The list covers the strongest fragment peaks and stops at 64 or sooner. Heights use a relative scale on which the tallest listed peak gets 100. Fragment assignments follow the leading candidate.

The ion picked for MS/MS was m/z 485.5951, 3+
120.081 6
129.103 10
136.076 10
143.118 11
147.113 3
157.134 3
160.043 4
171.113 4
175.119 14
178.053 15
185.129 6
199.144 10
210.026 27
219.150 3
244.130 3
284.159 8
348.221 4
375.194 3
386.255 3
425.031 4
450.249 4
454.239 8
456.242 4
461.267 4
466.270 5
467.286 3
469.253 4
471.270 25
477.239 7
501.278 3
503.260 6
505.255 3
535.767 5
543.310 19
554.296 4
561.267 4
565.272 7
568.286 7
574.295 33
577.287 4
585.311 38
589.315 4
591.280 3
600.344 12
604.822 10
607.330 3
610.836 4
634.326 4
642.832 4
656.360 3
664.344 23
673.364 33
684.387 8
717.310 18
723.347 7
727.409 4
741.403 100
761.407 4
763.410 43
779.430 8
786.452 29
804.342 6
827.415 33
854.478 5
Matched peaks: 175.119 is y_1 | 450.249 is y_3 | 565.272 is y_4 | 664.344 is y_5 | 827.415 is y_6 | 535.767 is y_8^2 | 642.832 is y_10^2 | 171.113 is b_2 | 503.260 is b_9^2 | 501.278 is y_4-CH4SO | 600.344 is y_5-CH4SO | 763.410 is y_6-CH4SO | 469.253 is y_7-H2O^2 | 577.287 is y_9-H2O^2 | 610.836 is y_10-CH4SO^2 | 634.326 is y_10-NH3^2 | 143.118 is a_2 | 136.076 is imm. Y
Assignment: GLLTDKYVDM[Oxidation]KR (confident)
Mods: oxidation on M10
Molecular formula: C63H107N17O20S
Bonds covered: 7 of 11
Source protein: Acyl-coenzyme A oxidase (CHLRE_05g232002v5, A0A2K3DRX6)
Position in protein: 396-407
Precursor neutral mass: 1453.763 Da

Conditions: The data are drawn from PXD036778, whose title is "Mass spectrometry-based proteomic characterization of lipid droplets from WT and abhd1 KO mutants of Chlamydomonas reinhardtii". Sample: Chlamydomonas reinhardtii. Sample details: material: isolated lipid droplets; treatment: nitrogen starvation; genotype: wild type. The digest was prepared with trypsin. Spectra were acquired on Q Exactive HF.